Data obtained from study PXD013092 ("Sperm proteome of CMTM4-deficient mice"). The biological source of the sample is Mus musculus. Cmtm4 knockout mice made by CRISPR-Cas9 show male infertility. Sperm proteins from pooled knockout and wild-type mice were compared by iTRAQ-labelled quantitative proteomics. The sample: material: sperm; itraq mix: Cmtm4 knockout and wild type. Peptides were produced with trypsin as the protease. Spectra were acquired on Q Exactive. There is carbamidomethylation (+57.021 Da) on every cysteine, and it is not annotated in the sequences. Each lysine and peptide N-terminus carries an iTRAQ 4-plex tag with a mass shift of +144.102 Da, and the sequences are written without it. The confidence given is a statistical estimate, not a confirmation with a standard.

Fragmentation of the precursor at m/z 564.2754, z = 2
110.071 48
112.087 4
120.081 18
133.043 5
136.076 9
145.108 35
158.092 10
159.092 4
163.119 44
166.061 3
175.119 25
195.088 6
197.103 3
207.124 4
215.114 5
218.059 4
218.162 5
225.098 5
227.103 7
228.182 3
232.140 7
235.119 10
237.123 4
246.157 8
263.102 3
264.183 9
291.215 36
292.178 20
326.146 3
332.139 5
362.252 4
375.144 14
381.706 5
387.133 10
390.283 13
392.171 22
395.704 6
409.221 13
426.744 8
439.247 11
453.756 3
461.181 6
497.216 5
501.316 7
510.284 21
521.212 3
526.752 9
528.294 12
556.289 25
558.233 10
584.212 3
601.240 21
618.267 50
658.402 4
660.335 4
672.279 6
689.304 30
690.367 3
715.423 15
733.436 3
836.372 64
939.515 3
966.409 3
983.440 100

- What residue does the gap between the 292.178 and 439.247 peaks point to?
  The gap amounts to 147.069; the matching residue is phenylalanine (F) at residue mass 147.068.

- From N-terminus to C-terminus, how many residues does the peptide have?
  8 residues long.

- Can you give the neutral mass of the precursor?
  Subtract 1.00728 from the m/z and multiply the result by 2: 1126.536 Da.

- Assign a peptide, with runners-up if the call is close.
  #1 FFAPECGR	0.99

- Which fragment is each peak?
  y7 at 836.37 | y5 at 618.27 | intact tag at 145.11 | y6 at 689.30 | y1 at 175.12 | y3 at 392.17 | y5-17 at 601.24 | b3 at 510.28 | b1 at 292.18 | immonium F at 120.08 | y3-17 at 375.14 | b2 at 439.25 | y1-17 at 158.09 | int. PEC at 387.13 | a1 at 264.18 | y2 at 232.14 | y6-17 at 672.28 | y2-17 at 215.11 | immonium C(cam) at 133.04 | immonium R-17 at 112.09 | y4 at 521.21

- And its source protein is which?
  PDZ and LIM domain protein 5 (Pdlim5, Q8CI51), residues 469 to 476.

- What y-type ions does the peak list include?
  y1, y2, y3, y4, y5, y6 and y7.

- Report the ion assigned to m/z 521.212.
  The peak at m/z 521.212 comes from y4, that is, the last 4 residues (ECGR), charge 1+.